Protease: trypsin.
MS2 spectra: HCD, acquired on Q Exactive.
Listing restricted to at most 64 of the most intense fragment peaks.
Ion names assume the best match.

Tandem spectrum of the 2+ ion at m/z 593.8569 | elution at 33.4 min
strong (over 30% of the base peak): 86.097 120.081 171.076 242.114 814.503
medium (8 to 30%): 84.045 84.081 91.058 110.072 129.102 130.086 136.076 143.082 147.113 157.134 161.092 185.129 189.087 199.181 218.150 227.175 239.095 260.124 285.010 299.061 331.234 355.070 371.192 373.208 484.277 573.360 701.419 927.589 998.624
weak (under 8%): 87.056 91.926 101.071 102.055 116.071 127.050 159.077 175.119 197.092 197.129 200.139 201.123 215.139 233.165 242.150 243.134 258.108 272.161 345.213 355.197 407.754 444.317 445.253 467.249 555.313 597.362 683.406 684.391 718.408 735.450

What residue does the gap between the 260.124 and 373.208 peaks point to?
Difference 113.084, in line with leucine or isoleucine (L/I) (residue mass 113.084).

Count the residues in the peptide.
It contains 11 residues.

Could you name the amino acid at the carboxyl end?
The residue is lysine (K).

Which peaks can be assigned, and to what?
147.113 is y1, 218.150 is y2, 331.234 is y3, 444.317 is y4, 573.360 is y5, 701.419 is y6, 814.503 is y7, 407.754 is y7++, 927.589 is y8, 998.624 is y9, 189.087 is b2, 260.124 is b3, 373.208 is b4, 129.102 is y1-H2O, 130.086 is y1-NH3, 200.139 is y2-H2O, 201.123 is y2-NH3, 683.406 is y6-H2O, 684.391 is y6-NH3, 171.076 is b2-H2O, 242.114 is b3-H2O, 355.197 is b4-H2O, 161.092 is a2, 345.213 is a4, 157.134 is int(AL-CO), 159.077 is int(SA), 185.129 is int(AL), 199.181 is int(LL-CO), 215.139 is int(EI-CO), 227.175 is int(LL), 242.150 is int(LQ), 243.134 is int(EI), 258.108 is int(QE), 272.161 is int(SAL), 371.192 is int(LQE), 484.277 is int(LLQE), 84.045 is Imm-E-H2O, 84.081 is Imm-K-NH3, 86.097 is Imm-L/I, 101.071 is Imm-Q, 102.055 is Imm-E

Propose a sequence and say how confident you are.
TSALLQEIIAK
ID confidence: 99%
Runners-up: none close

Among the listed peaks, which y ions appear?
y1, y2, y3, y4, y5, y6, y7, y8 and y9.